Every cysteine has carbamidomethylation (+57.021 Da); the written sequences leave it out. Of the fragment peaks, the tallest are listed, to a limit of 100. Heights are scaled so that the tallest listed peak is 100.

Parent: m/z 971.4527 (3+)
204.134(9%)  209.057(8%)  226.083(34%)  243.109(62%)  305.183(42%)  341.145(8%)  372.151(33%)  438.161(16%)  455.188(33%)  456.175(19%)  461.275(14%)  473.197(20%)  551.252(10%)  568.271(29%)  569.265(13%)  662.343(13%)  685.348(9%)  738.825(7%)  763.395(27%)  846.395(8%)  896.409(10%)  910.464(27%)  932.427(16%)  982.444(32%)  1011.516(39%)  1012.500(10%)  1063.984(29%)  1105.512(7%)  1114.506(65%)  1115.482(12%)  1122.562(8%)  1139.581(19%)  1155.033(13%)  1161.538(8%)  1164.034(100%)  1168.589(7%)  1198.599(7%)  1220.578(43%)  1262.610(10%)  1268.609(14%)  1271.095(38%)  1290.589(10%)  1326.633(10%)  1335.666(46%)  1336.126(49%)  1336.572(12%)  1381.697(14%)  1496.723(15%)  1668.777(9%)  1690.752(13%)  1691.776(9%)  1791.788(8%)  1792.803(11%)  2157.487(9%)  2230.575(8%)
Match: NQETIVTYTATGDDLEQTFTSNGVTGK with a sodium ion in place of a proton (+21.982 Da) (unlocalised), probability 0.90
From protein: SAHS4 (RvY_02365-1, A0A1D1UN89) | Protein's organism: Ramazzottius varieornatus | Neutral mass: 2911.336 Da
Labelled peaks:
* 204.134 = y2 +GK
* 305.183 = y3 +T
* 461.275 = y5 +GV
* 662.343 = y7 +SN
* 763.395 = y8 +T
* 910.464 = y9 +F
* 1011.516 = y10 +T
* 1139.581 = y11 +Q
* 1268.609 = y12 +E
* 1381.697 = y13 +L
* 1496.723 = y14 +D
* 1690.752 = y16 +GD(+21.98)
* 1791.788 = y17 +T
* 896.409 = y17(2+)
* 982.444 = y19(2+) +TA
* 1063.984 = y20(2+) +Y
* 1114.506 = y21(2+) +T
* 1164.034 = y22(2+) +V
* 1220.578 = y23(2+) +I
* 1271.095 = y24(2+) +T
* 243.109 = b2 +NQ
* 372.151 = b3 +E
* 473.197 = b4 +T
* 685.348 = b6 +IV
* 1105.512 = y21-H2O(2+)
* 1155.033 = y22-H2O(2+)
* 1326.633 = y25-H2O(2+)
* 226.083 = b2-NH3
* 455.188 = b4-H2O
* 456.175 = b4-NH3
* 568.271 = b5-H2O
* 569.265 = b5-NH3
* 932.427 = b8-NH3
* 1792.803 = y17 iso1

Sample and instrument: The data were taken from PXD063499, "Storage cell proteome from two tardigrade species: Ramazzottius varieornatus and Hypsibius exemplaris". The study covers Ramazzottius varieornatus and Hypsibius exemplaris. Sample conditions: material: storage cells; treatment: starved 48 h. The protease used was trypsin. Precursors were fragmented using HCD; instrument: Orbitrap Exploris 480.